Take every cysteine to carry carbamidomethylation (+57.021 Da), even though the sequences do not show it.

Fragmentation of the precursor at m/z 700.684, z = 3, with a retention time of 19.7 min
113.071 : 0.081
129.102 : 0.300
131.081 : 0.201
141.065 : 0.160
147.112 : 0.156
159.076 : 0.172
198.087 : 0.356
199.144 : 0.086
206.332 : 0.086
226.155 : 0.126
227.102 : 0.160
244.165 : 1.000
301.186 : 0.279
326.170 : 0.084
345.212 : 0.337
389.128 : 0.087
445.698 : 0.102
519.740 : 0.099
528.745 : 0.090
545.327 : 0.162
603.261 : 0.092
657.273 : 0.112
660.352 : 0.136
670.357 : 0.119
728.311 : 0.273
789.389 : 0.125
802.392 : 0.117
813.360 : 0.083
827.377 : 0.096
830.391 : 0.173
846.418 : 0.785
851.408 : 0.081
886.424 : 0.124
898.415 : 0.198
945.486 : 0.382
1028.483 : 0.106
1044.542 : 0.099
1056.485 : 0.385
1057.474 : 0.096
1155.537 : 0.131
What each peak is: y1 147.112 | y2 244.165 | y3 345.212 | y5 545.327 | y6 660.352 | y7 789.389 | y8 846.418 | y9 945.486 | y16^2+ 886.424 | b2 159.076 | b7 670.357 | b8 830.391 | b10 1056.485 | b10^2+ 528.745 | y1-18 129.102 | y2-18 226.155 | b2-18 141.065 | b3-18 198.087 | b8-17 813.360 | b10-18^2+ 519.740 | a2 131.081 | a8 802.392 | a10 1028.483 | internal VV 199.144 | internal PE 227.102 | internal PEV 326.170 | internal GEDS 389.128
Likeliest peptide: GTGLANRCPEVVGEDSITPK (prob. 99%)
Molecular formula: C87H146N26O32S
Theoretical neutral mass: 2099.0317 Da
Matched intensity: 78%
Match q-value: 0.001
Protein: Oxygen-evolving enhancer protein 1 (PsbO, B7FZ96)
Organism: Phaeodactylum tricornutum
Neutral mass: 2099.030 Da
Residues whose order the peaks leave open: G1-T2, G3-L4, A5-R7, P9-E10, S16-I17

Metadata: The origin of the sample is Phaeodactylum tricornutum CCAP 1055/1. The protease here was trypsin. Instrument and fragmentation method: Q Exactive, HCD.